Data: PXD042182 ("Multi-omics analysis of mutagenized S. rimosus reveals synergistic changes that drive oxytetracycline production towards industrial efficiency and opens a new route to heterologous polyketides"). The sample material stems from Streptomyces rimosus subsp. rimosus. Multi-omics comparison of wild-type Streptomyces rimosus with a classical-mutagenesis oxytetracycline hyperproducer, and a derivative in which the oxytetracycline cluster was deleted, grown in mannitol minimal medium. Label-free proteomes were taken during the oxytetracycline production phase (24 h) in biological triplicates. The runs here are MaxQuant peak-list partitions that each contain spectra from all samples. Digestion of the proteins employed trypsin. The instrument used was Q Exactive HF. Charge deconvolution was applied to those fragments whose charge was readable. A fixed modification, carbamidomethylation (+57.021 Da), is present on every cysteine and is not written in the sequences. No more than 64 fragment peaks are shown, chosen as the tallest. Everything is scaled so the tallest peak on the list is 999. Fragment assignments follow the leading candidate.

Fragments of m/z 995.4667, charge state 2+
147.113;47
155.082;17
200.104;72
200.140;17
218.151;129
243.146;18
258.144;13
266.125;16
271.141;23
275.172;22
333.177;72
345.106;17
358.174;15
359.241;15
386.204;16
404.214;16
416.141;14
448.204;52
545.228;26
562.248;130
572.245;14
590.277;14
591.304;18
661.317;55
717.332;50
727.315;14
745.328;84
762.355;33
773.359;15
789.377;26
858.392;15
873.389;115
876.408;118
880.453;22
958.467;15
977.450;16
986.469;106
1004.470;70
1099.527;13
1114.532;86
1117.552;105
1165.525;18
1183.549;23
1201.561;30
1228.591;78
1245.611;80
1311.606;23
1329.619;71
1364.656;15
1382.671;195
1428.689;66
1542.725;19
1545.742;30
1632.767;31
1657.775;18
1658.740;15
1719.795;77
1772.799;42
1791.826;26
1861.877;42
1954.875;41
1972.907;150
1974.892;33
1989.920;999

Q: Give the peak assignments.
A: 1989.920 = parent | 1382.671 = y12 | 562.248 = y5 | 218.151 = y2 | 876.408 = y8 | 873.389 = b9 | 986.469 = b10 | 1117.552 = y10 | 1114.532 = b11 | 745.328 = b8 | 1245.611 = y11 | 1228.591 = y11-NH3 | 1719.795 = y15 | 333.177 = y3 | 200.104 = b3 | 1329.619 = b13 | 1004.470 = y9 | 1428.689 = b14 | 661.317 = y6 | 448.204 = y4 | 717.332 = a8 | 147.113 = y1 | 1772.799 = b17 | 1861.877 = y17 | 1632.767 = y14 | 1545.742 = y13 | 1201.561 = b12 | 789.377 = y7 | 545.228 = y5-NH3 | 271.141 = b4 | 1183.549 = b12-H2O | 1311.606 = b13-H2O | 1542.725 = b15 | 243.146 = a4 | 1657.775 = b16 | 345.106 = int. NDD | 200.140 = y2-H2O | 266.125 = int. HQ | 1364.656 = y12-H2O | 858.392 = y8-H2O | 358.174 = b5 | 727.315 = b8-H2O | 416.141 = int. NDDA

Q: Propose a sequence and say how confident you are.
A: GAAASSYHQLQSQVNDDAK (prob. 99%)

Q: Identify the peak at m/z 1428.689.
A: The m/z 1428.689 peak is b14, meaning the first 14 residues (GAAASSYHQLQSQV), charge 1+.

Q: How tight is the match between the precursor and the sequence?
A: That is an error of 0.0 ppm, since the calculated m/z is 995.4667.

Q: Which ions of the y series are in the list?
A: y1, y2, y3, y4, y5, y6, y7, y8, y9, y10, y11, y12, y13, y14, y15 and y17.

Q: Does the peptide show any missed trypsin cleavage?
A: Zero.